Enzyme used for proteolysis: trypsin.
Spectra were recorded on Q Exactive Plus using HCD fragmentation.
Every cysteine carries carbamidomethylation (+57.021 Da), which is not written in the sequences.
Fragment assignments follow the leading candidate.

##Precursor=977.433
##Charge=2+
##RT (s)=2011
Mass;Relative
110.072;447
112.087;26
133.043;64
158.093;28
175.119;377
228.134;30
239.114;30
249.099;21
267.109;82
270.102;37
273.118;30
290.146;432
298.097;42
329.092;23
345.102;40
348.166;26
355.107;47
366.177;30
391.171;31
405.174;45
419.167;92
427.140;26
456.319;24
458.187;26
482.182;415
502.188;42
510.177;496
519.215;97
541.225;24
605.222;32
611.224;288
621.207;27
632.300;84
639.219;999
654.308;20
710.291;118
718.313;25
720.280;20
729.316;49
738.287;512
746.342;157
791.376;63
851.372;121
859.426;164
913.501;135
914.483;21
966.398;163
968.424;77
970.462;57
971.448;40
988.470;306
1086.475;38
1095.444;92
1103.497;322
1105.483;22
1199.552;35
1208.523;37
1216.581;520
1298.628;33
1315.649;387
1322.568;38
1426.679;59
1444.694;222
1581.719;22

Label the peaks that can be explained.
175.12 is y1, 290.15 is y2, 405.17 is y3, 519.22 is y4, 632.30 is y5, 746.34 is y6, 859.43 is y7, 988.47 is y8, 1103.50 is y9, 1216.58 is y10, 1315.65 is y11, 1444.69 is y12, 791.38 is y13++, 510.18 is b4, 639.22 is b5, 738.29 is b6, 851.37 is b7, 966.40 is b8, 1095.44 is b9, 1208.52 is b10, 1322.57 is b11, 158.09 is y1-NH3, 273.12 is y2-NH3, 502.19 is y4-NH3, 729.32 is y6-NH3, 970.46 is y8-H2O, 971.45 is y8-NH3, 1086.48 is y9-NH3, 1199.55 is y10-NH3, 1298.63 is y11-NH3, 1426.68 is y12-H2O, 355.11 is b3-H2O, 621.21 is b5-H2O, 720.28 is b6-H2O, 482.18 is a4, 611.22 is a5, 710.29 is a6, 968.42 is parent-H2O++, 228.13 is int LN, 239.11 is int HE-CO, 249.10 is int HE-H2O, 267.11 is int HE, 270.10 is int CH-CO, 298.10 is int CH, 345.10 is int NDD, 348.17 is int HEV-H2O, 366.18 is int HEV, 427.14 is int CHE, 458.19 is int LNDD, 110.07 is H immonium, 112.09 is R-NH3 immonium, 133.04 is C(cam) immonium

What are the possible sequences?
(-17.03)-QTCHEVLDELNLNDDR, probability 0.99

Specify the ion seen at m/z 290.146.
You are looking at y2 at m/z 290.146, which corresponds to the last 2 residues (DR), charge 1+.

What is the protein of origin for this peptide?
Citrate synthase (EDE11_101269, A0ABY2CW05, Methylomonas methanica), residues 323 to 338 (not unique: other genes encoding it, 2).